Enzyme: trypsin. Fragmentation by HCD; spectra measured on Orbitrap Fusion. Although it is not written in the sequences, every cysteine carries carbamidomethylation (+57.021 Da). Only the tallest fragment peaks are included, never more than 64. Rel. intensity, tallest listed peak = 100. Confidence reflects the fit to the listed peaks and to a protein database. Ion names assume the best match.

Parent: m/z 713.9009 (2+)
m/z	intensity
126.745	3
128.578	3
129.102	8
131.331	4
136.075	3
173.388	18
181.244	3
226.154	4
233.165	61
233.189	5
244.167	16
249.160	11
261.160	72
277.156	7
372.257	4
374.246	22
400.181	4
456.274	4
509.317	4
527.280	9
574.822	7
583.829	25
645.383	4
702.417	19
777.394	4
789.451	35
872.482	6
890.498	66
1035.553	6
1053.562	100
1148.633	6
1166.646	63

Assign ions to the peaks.
1053.562	y10
261.160	b2
890.498	y9
1166.646	y11
233.165	a2
789.451	y8
583.829	y11++
374.246	b3
702.417	y7
244.167	y2
249.160	int IY-CO
527.280	y10++
129.102	y1-H2O
574.822	y11-H2O++
277.156	int IY
1035.553	y10-H2O
872.482	y9-H2O
1148.633	y11-H2O
226.154	y2-H2O
136.075	Imm-Y

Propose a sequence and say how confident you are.
1) FIIYTSGTTAKPK: 99%

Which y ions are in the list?
y2, y7, y8, y9, y10 and y11.